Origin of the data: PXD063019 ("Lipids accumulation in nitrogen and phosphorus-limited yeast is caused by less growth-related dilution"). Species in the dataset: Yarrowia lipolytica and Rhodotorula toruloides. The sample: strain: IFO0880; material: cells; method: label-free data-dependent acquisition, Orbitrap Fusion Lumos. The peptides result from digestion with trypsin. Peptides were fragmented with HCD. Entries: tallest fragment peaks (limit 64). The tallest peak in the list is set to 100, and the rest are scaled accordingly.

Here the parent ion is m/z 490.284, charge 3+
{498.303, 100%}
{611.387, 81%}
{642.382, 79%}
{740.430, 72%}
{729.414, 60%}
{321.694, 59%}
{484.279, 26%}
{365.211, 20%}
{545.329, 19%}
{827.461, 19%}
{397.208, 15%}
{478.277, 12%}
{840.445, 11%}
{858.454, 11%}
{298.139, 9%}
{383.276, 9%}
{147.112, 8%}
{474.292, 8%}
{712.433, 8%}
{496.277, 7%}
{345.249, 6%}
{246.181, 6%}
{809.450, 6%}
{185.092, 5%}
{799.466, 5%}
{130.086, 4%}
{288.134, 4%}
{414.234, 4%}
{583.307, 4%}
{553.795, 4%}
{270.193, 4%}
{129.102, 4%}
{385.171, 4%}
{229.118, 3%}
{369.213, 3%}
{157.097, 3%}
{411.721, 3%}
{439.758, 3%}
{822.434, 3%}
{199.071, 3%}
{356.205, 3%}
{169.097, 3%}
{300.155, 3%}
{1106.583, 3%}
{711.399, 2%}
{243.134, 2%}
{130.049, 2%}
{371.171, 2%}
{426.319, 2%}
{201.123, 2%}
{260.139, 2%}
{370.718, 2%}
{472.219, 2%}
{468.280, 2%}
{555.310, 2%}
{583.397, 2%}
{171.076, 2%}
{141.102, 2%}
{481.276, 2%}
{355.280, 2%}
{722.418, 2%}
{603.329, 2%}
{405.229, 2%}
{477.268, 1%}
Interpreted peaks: 147.112 is y1 +K, 246.181 is y2 +V, 345.249 is y3 +V, 474.292 is y4 +E, 545.329 is y5 +A, 642.382 is y6 +P, 321.694 is y6++, 729.414 is y7 +S, 365.211 is y7++, 858.454 is y8 +E, 270.193 is b2 +RL, 383.276 is b3 +I, 498.303 is b4 +D, 611.387 is b5 +L, 740.430 is b6 +E, 370.718 is b6++, 827.461 is b7 +S, 414.234 is b7++, 129.102 is y1-H2O, 130.086 is y1-NH3, 711.399 is y7-H2O, 356.205 is y7-H2O++, 840.445 is y8-H2O, 477.268 is y9-H2O++, 481.276 is b4-NH3, 722.418 is b6-H2O, 809.450 is b7-H2O, 405.229 is b7-H2O++, 1106.583 is b10-H2O, 553.795 is b10-H2O++, 603.329 is b11-H2O++, 355.280 is a3, 712.433 is a6, 799.466 is a7, 484.279 is precursor-H2O+++, 141.102 is int. PA-CO, 157.097 is int. SP-CO, 169.097 is int. PA, 185.092 is int. SP, 201.123 is int. ID-CO, 229.118 is int. ID, 243.134 is int. LE, 298.139 is int. PAE, 300.155 is int. AEV, 385.171 is int. ESPA, 397.208 is int. PAEV, 496.277 is int. PAEVV
Rank 1: RLIDLESPAEVVK
Confidence: near certain
Bonds covered: 11 of 12
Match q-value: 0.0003
Measured neutral mass: 1467.830 Da